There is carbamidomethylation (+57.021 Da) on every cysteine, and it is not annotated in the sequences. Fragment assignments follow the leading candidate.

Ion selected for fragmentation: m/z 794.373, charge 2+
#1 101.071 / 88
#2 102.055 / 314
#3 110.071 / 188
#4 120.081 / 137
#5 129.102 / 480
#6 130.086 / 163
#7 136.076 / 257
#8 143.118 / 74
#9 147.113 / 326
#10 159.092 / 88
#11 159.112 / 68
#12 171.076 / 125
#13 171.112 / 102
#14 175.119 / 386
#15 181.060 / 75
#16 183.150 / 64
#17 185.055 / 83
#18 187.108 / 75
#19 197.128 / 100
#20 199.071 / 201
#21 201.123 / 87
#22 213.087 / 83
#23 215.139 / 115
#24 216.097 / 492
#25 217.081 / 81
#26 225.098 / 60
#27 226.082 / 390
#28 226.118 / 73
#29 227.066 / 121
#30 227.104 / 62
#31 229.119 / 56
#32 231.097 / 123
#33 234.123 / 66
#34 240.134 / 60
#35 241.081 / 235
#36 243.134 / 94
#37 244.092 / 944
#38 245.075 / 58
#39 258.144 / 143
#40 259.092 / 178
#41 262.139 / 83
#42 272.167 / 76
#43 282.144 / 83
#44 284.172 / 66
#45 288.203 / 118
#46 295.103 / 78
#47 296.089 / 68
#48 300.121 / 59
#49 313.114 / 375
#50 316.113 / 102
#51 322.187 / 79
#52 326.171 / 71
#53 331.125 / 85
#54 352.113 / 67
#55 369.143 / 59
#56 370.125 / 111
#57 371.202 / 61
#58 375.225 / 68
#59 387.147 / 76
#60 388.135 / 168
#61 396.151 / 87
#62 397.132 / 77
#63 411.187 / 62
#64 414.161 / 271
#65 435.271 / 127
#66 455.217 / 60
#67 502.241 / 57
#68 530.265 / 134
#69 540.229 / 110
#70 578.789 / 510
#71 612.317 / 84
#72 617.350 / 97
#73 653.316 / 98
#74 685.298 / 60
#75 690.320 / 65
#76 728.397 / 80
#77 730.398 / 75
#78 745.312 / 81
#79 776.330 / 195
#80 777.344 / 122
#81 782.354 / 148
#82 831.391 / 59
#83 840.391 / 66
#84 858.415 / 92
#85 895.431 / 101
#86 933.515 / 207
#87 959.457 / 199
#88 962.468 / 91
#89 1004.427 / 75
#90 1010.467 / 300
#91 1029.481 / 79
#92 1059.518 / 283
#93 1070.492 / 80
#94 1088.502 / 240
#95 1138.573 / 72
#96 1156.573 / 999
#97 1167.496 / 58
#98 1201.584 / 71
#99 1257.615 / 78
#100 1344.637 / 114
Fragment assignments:
  147.113 y1 +K
  262.139 y2 +D
  375.225 y3 +L
  617.350 y5 +LE
  962.468 y8 +SEE
  1059.518 y9 +P
  530.265 y9++
  1156.573 y10 +P
  578.789 y10++
  1257.615 y11 +T
  244.092 b2 +NE
  331.125 b3 +S
  129.102 y1-H2O
  130.086 y1-NH3
  858.415 y7-NH3
  226.082 b2-H2O
  227.066 b2-NH3
  313.114 b3-H2O
  414.161 b4-H2O
  216.097 a2
  282.144 int. PPS
  411.187 int. PPSE
  540.229 int. PPSEE
  653.316 int. PPSEEL
  102.055 imm E
Candidates, best first:
  NESTPPSEELELDK - almost certain
Chemical formula: C66H106N16O29
Calculated mass: 1586.7312 Da
Explained intensity: 46%
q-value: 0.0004
Protein: tRNA methyltransferase 10 homolog C (TRMT10C, Q7L0Y3)
Position in protein: 52-65
Taxon: Homo sapiens
Residues the ladder does not order: N1-E2, S7-E9, L10-E11

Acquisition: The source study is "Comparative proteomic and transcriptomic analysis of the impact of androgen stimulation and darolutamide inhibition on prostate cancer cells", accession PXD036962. Organism(s): Homo sapiens. Cleaved with trypsin. How were the spectra acquired? On Q Exactive Plus, using HCD.